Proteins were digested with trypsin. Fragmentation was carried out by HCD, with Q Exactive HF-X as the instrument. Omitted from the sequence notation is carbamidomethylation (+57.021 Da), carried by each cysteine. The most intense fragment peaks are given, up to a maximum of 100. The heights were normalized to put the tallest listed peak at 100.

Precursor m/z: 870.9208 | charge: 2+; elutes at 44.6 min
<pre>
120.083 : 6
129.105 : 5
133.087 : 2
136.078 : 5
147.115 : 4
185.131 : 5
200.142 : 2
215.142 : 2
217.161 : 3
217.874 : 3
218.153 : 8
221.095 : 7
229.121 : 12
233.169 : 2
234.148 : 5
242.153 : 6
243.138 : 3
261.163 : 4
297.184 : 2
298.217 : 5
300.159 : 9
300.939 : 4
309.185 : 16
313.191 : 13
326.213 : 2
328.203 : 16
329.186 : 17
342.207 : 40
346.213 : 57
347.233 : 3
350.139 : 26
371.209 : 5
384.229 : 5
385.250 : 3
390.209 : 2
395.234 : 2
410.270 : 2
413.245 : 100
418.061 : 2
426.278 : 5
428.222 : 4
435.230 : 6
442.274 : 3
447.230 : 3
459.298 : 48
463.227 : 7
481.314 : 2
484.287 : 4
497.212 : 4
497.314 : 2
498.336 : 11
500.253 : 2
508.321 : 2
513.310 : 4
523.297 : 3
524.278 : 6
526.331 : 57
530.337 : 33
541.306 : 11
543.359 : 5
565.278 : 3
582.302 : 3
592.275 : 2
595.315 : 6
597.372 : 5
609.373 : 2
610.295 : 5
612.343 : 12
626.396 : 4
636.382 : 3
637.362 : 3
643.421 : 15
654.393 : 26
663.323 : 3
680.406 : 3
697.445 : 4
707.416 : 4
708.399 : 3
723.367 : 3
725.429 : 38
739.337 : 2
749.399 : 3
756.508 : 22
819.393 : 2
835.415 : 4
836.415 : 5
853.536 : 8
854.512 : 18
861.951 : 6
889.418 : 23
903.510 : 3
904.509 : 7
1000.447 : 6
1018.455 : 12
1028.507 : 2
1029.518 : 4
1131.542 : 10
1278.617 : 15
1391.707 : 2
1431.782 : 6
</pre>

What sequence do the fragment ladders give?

At charge 2+, a precursor m/z of 870.9208 gives a neutral mass of 1739.827 Da.

y ladder, starting at 19.018 for water plus a proton, read from the C-terminus:
y1 147.115: +128.097 = K
y2 234.148: +87.033 = S
y3 371.209: +137.061 = H
y4 500.253: +129.044 = E
y5 663.323: +163.070 = Y
y7 889.418: +226.095 = a gap consistent with E + P
y8 1018.455: +129.037 = E
y9 1131.542: +113.087 = L/I
y10 1278.617: +147.075 = F
y11 1391.707: +113.090 = L/I
Gap between the last y ion and the whole peptide (MH+): 349.13 = a gap consistent with W + Y

Reading from the N-terminal end, the b series starts at a proton (1.007):
b2 221.095: +220.088 = a gap consistent with G + Y
b3 350.139: +129.044 = E
b4 463.227: +113.088 = L/I
b5 610.295: +147.068 = F

Combined: [220.088]ELFLE[226.095]YEHSK. These steps give only the mass of each gap. L = Leu or Ile.

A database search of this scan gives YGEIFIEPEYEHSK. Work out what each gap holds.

The gap of 220.088 is YG, calculated 220.085.
The gap of 226.095 is PE, calculated 226.095.
Its calculated mass is 1739.804 Da, and the precursor gives 1739.827.

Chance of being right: 0.99
Assignments: 120.083 imm F, 129.105 y1-H2O, 136.078 imm Y, 147.115 y1, 221.095 b2, 234.148 y2, 350.139 b3, 371.209 y3, 435.230 a4, 463.227 b4, 500.253 y4, 582.302 a5, 610.295 b5, 663.323 y5, 889.418 y7, 1000.447 y8-H2O, 1018.455 y8, 1131.542 y9, 1278.617 y10, 1391.707 y11